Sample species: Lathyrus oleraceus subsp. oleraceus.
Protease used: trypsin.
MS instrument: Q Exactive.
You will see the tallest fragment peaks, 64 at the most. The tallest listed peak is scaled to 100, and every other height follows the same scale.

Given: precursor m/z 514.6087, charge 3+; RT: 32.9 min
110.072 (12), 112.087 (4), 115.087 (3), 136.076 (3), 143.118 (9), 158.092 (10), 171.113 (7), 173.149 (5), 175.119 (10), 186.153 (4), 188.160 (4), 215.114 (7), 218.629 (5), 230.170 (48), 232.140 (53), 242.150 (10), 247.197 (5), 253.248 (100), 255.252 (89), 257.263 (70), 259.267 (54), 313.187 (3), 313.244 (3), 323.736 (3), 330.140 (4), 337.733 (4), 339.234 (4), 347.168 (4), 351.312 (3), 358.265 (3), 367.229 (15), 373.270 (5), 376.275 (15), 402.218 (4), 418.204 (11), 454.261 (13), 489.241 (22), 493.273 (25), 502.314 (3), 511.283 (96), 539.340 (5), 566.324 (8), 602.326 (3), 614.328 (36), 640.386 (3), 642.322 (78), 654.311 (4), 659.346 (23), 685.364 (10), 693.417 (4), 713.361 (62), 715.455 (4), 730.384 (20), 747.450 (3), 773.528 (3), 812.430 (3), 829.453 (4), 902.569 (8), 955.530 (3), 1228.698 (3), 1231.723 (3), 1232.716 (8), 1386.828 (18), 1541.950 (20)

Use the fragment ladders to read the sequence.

The 3+ precursor at m/z 514.6087 corresponds to a neutral mass of 1540.804 Da.

Reading from the C-terminal end, the y series starts at water plus a proton (19.018):
y1 175.119: +156.101 = R
y2 232.140: +57.021 = G
y3 347.168: +115.028 = D
y4 418.204: +71.036 = A
y5 489.241: +71.037 = A
y6 602.326: +113.085 = L/I
y7 659.346: +57.020 = G
y8 730.384: +71.038 = A
y9 829.453: +99.069 = V
From the final y ion to the full peptide (MH+): 712.36 = a gap that this step does not resolve

b series, N-terminal end first, starting from the mass of a proton (1.007):
b1 367.229: +366.222 = H with the terminal +229.16
b2 454.261: +87.032 = S
b3 511.283: +57.022 = G
b4 642.322: +131.039 = M
b5 713.361: +71.039 = A
b6 812.430: +99.069 = V

With a calculated mass of 1540.798 Da, (tmt)-HSGMAVAGLAADGR is the matched peptide. The masses do not tell L from I, so that choice is not read from the ladders.

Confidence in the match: high, 99%
Marked peaks: 110.07 = imm(H), 112.09 = imm(R-NH3), 143.12 = AV-CO internal, 158.09 = y1-NH3+, 171.11 = AV internal, 175.12 = y1+, 215.11 = y2-NH3+, 218.63 = b2-H2O++, 230.17 = intact tag, 232.14 = y2+, 242.15 = AVA internal, 313.19 = AGLA internal, 330.14 = y3-NH3+, 339.23 = a1+, 347.17 = y3+, 367.23 = b1+, 418.20 = y4+, 454.26 = b2+, 489.24 = y5+, 493.27 = b3-H2O+, 511.28 = b3+, 602.33 = y6+, 614.33 = a4+, 642.32 = b4+, 659.35 = y7+, 685.36 = a5+, 713.36 = b5+, 730.38 = y8+, 812.43 = b6+, 829.45 = y9+